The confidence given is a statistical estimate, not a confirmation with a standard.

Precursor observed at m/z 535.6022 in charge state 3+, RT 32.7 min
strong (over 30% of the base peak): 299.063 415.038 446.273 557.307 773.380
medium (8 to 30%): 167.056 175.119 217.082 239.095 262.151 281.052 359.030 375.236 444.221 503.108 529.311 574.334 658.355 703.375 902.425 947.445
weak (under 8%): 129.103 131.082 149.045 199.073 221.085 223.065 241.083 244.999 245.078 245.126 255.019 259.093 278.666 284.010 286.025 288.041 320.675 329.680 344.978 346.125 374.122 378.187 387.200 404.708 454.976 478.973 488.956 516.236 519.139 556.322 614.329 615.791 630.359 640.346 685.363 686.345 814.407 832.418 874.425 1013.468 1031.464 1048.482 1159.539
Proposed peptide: RETGITDEEQAISR [confident, 99%]
Modified residues: none | Error: +2.9 ppm | Protein: Ubiquitin carboxyl-terminal hydrolase 25 (USP25, Q9UHP3) | Protein positions: 118-131 | Species: Homo sapiens | Measured neutral mass: 1603.785 Da
Matched peaks:
| m/z | ion |
|---|---|
| 175.119 | y1 +R |
| 262.151 | y2 +S |
| 375.236 | y3 +I |
| 446.273 | y4 +A |
| 574.334 | y5 +Q |
| 703.375 | y6 +E |
| 832.418 | y7 +E |
| 947.445 | y8 +D |
| 387.200 | b3 +RET |
| 444.221 | b4 +G |
| 557.307 | b5 +I |
| 658.355 | b6 +T |
| 329.680 | b6^2+ |
| 773.380 | b7 +D |
| 902.425 | b8 +E |
| 1031.464 | b9 +E |
| 516.236 | b9^2+ |
| 615.791 | b11^2+ +QA |
| 245.126 | y2-NH3 |
| 556.322 | y5-H2O |
| 278.666 | y5-H2O^2+ |
| 685.363 | y6-H2O |
| 686.345 | y6-NH3 |
| 814.407 | y7-H2O |
| 640.346 | b6-H2O |
| 320.675 | b6-H2O^2+ |
| 378.187 | b7-H2O^2+ |
| 529.311 | a5 |
| 630.359 | a6 |
| 874.425 | a8 |
| 199.073 | internal TD-H2O |
| 217.082 | internal TD |
| 241.083 | internal EE-H2O |
| 245.078 | internal DE |
| 259.093 | internal EE |
| 346.125 | internal TDE |
| 374.122 | internal DEE |

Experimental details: Sampled organism(s): Homo sapiens. These are HCD spectra.